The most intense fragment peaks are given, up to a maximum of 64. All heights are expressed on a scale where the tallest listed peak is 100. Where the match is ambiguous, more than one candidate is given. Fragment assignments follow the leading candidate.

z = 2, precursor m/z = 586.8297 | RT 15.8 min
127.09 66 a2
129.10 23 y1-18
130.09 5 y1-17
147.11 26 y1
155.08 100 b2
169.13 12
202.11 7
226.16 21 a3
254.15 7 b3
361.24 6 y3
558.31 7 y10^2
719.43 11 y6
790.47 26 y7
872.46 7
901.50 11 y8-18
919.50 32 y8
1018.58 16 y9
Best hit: GPVEATKETLK 99%
PTMs: none; Formula: C51H89N13O18; Error: -0.0 ppm; Matched intensity: 93%; Backbone bonds with an ion: 7 of 10; Source protein: LEA domain protein (AFUA_3G11550, Q4WY27); Stretches of unproven order: T6-E8, T9-L10

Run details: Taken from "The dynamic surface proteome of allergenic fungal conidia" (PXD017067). Experimental condition: material: resting conidia. The sample was digested using trypsin. Mass spectrometer used: Q Exactive.